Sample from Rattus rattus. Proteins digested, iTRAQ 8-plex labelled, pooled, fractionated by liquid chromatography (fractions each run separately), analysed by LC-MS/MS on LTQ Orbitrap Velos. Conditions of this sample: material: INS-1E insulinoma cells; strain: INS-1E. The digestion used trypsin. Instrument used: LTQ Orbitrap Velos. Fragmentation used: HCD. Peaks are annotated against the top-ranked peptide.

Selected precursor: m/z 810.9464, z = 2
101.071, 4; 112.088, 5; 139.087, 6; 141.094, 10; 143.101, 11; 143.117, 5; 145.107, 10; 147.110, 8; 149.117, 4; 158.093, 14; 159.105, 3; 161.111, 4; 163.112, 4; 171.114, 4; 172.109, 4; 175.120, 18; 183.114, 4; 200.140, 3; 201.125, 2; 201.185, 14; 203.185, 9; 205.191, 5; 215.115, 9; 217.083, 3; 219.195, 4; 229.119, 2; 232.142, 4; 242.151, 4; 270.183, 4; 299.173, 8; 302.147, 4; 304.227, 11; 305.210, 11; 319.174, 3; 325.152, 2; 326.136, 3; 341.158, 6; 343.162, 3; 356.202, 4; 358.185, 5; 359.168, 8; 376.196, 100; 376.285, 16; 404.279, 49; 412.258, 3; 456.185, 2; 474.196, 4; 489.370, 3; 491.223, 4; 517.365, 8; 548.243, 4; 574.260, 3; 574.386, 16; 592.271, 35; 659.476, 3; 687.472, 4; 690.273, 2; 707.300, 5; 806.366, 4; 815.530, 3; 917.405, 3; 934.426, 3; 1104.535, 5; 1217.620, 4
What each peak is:
175.120	y1
232.142	y2
319.174	y3
376.196	y4
491.223	y5
592.271	y6
707.300	y7
806.366	y8
934.426	y9
1104.535	y11
1217.620	y12
404.279	b1
517.365	b2
574.386	b3
687.472	b4
815.530	b5
158.093	y1-NH3
215.115	y2-NH3
302.147	y3-NH3
358.185	y4-H2O
359.168	y4-NH3
474.196	y5-NH3
574.260	y6-H2O
690.273	y7-NH3
917.405	y9-NH3
376.285	a1
489.370	a2
659.476	a4
143.117	internal-LG-CO
171.114	internal-LG
217.083	internal-DT
242.151	internal-IQ
299.173	internal-GIQ
343.162	internal-QVD
412.258	internal-LGIQ
101.071	immonium Q
112.088	immonium R-NH3
305.210	whole tag
Sequences that fit:
1. (itraq8)-VLGIQVDTDGSGR - 99%
Chemical formula: C61[13C]7H117N20[15N]O24
Monoisotopic mass: 1619.8786 Da
Precursor error: -0.2 ppm
Bond coverage: 12 of 12
Measured neutral mass: 1619.878 Da